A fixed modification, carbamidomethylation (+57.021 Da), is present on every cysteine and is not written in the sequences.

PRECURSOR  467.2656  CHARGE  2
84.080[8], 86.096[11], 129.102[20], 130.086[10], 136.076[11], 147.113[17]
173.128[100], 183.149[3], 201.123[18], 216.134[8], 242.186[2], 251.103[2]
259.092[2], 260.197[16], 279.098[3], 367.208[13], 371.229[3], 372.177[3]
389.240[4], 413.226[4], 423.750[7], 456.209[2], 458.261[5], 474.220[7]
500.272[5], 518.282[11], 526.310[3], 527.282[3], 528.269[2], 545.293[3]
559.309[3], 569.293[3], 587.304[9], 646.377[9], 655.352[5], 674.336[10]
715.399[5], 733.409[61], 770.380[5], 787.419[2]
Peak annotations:
84.080  immonium K-NH3
86.096  immonium L/I
129.102  y1-H2O+
130.086  y1-NH3+
147.113  y1+
173.128  a2+
201.123  b2+
216.134  int. SK
242.186  y2-H2O+
259.092  int. EE
260.197  y2+
367.208  y6++
371.229  y3-H2O+
372.177  int. EEL
389.240  y3+
423.750  y7++
458.261  parent-H2O++
474.220  int. SKEE
500.272  y4-H2O+
518.282  y4+
527.282  b5-H2O+
528.269  b5-NH3+
545.293  b5+
646.377  y5+
674.336  b6+
715.399  y6-H2O+
733.409  y6+
787.419  b7+
Suggested sequence: SLSKEELK
Assignment confidence: strong
Modified residues: none
Elemental formula: C40H72N10O15
Calculated mass: 932.5179 Da
Error: -1.3 ppm
Matched intensity: 87%
Cleavages seen: 7 of 7
Observed mass: 932.517 Da
Stretches of unproven order: none
Another precursor seems to contribute: YDELHTR/2 at m/z 467.22, with b2+ 279.098, y3+ 413.226, y4+ 526.310, y5+ 655.352, y6+ 770.380

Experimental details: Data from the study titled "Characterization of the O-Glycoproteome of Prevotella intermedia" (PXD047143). Sample from Prevotella intermedia ATCC 25611 = DSM 20706. Conditions of this sample: strain: ATCC 25611. Peptides were generated by digestion with trypsin. The instrument in this experiment was Orbitrap Fusion Lumos.